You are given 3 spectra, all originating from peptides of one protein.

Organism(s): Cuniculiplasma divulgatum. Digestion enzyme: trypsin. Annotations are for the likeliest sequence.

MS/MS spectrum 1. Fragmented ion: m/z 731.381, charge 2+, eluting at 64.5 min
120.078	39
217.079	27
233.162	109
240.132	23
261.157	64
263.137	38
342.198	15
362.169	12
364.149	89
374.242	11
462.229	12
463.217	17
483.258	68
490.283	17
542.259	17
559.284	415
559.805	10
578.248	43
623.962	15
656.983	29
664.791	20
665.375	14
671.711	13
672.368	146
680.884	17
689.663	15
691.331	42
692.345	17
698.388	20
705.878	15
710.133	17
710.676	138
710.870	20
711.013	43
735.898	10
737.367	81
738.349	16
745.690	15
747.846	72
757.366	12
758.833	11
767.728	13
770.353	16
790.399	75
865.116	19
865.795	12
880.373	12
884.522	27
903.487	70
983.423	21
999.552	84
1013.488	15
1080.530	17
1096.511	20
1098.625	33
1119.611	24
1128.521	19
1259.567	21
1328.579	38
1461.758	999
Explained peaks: 261.16: y2, 462.23: y4, 559.28: y5, 672.37: y6, 884.52: y8, 999.55: y9, 1098.63: y10, 217.08: b2, 364.15: b3, 463.22: b4, 578.25: b5, 691.33: b6, 790.40: b7, 903.49: b8, 542.26: y5-17, 1461.76: precursor, 362.17: internal DFV
Call: TDFVDLVIPSNNK - firm

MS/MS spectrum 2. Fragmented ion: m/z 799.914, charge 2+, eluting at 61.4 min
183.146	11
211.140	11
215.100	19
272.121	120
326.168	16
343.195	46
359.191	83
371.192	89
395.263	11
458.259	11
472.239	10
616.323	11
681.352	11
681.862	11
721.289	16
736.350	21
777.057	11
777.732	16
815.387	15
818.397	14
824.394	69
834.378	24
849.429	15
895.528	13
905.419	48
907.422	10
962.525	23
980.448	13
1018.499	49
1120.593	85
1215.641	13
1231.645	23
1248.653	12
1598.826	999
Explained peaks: 721.29: y6, 834.38: y7, 905.42: y8, 1018.50: y9, 215.10: b2, 272.12: b3, 371.19: b4, 343.20: a4, 1598.83: precursor
Call: DVGVPIIALC[+57.0215]DANNK - firm

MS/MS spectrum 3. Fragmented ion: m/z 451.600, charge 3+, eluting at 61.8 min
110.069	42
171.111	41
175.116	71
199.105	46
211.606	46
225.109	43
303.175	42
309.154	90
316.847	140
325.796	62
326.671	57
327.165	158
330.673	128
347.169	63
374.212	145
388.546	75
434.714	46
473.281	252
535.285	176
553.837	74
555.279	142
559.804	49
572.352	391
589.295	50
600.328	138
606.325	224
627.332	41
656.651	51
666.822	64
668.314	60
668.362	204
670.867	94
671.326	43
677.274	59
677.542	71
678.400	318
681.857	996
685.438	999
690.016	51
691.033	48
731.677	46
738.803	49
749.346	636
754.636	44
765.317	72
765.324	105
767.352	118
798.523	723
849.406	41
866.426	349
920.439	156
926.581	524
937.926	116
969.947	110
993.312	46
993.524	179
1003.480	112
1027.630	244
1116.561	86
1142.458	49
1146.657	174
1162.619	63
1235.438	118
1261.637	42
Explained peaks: 175.12: y1, 303.18: y2, 374.21: y3, 473.28: y4, 572.35: y5, 685.44: y6, 798.52: y7, 926.58: y8, 1027.63: y9, 555.28: b5, 668.36: b6, 553.84: y10-18^2, 309.15: internal PTQ-18, 327.17: internal PTQ
Call: IDPTQILVVAQR - firm

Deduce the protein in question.
Small ribosomal subunit protein uS2 (rps2, A0A1N5TBS9).

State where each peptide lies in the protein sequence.
IDPTQILVVAQR (62-73), DVGVPIIALCDANNK (132-146), TDFVDLVIPSNNK (147-159).

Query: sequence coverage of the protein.
A total of 40 of 199 residues (20%).